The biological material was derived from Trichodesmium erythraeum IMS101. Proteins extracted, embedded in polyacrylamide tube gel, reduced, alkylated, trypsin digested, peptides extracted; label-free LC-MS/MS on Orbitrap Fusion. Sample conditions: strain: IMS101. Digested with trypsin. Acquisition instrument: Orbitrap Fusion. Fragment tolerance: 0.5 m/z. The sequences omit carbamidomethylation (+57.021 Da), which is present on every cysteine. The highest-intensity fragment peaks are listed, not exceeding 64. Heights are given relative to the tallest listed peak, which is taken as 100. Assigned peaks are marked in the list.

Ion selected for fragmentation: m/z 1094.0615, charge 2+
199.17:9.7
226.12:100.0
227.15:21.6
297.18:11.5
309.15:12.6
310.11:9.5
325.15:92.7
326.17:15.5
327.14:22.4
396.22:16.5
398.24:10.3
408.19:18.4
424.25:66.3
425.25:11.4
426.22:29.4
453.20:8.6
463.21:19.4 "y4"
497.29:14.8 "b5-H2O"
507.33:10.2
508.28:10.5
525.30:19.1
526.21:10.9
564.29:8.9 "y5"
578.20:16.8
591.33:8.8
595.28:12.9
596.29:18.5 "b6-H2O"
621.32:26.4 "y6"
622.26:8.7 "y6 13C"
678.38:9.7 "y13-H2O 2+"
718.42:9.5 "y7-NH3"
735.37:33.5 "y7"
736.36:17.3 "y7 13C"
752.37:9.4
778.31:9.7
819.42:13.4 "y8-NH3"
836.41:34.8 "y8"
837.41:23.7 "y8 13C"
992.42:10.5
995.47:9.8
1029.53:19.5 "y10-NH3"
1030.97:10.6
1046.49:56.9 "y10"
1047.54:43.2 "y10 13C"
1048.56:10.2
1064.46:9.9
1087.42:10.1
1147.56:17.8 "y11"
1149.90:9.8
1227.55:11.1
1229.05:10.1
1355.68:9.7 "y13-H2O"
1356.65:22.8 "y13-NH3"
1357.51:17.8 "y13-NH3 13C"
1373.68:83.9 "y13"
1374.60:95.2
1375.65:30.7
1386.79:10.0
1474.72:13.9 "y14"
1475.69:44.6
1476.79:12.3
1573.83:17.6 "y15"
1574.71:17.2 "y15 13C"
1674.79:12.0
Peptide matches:
1. STTPQVVTPETPITNGTTSQK | firm
Calculated mass: 2186.1067 Da
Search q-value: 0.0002
Measured neutral mass: 2186.108 Da
Residues the ladder does not order: S1-V6, P9-E10, P12-I13, T18-K21